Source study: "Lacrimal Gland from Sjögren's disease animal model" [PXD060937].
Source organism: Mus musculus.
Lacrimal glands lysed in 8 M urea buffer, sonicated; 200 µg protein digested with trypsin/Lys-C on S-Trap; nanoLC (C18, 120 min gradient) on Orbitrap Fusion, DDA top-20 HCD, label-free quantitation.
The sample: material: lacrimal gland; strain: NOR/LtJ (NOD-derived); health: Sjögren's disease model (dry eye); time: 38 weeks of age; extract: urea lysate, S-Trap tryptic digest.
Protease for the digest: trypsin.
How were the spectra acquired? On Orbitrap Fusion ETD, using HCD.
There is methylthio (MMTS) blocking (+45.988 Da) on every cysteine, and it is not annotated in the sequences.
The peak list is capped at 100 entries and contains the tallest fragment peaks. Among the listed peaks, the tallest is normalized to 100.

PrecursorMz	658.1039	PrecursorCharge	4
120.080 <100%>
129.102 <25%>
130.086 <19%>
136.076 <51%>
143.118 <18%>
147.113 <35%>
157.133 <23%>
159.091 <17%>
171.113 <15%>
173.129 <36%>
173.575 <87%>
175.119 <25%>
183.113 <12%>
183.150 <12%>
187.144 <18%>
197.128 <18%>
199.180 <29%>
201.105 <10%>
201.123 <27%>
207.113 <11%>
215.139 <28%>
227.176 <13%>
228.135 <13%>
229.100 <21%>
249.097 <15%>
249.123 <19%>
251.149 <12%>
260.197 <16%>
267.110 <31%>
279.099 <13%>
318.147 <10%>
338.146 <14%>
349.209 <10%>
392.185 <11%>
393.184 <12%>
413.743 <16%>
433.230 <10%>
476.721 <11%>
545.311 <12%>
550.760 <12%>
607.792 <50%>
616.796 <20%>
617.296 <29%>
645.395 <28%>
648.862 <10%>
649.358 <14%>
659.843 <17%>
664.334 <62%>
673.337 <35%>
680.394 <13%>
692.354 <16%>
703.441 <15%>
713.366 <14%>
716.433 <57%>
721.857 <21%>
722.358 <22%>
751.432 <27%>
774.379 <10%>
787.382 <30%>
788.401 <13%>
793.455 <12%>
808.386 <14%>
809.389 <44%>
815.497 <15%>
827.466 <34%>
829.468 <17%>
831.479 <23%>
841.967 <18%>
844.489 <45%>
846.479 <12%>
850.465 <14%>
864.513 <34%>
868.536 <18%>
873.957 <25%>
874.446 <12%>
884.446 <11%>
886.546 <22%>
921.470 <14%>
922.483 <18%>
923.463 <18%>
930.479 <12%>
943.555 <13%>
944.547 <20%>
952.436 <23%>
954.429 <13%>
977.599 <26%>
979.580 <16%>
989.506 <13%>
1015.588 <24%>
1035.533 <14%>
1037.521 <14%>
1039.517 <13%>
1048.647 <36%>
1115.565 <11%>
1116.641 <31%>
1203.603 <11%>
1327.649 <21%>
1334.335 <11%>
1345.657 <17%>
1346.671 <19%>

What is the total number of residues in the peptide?
25 residues long.

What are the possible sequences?
AVAWLHDHAGSSIPMLVQAANSLLK, almost certain

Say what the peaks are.
b13-H2O^2 at 664.334, y7 at 716.433, b12-H2O^2 at 607.792, y8 at 844.489, b13^2 at 673.337, y1 at 147.113, y8-NH3 at 827.466, b15^2 at 787.382, b12^2 iso1 at 617.296, y6 at 645.395, y1-H2O at 129.102, b14^2 iso1 at 722.358, b13-H2O at 1327.649, b14^2 at 721.857, b12^2 at 616.796, y1-NH3 at 130.086, b13 iso1 at 1346.671, y3^2 at 187.144, y17-NH3^2 at 841.967, a2 at 143.118, b13 at 1345.657, imm W at 159.091, y8-H2O^2 at 413.743, y2 at 260.197, b2 at 171.113, y17^2 at 850.465, y9 at 943.555, b17-H2O^2 at 884.446

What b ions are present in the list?
b2, b12, b13, b14 and b15.

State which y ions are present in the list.
y1, y2, y3, y6, y7, y8, y9 and y17.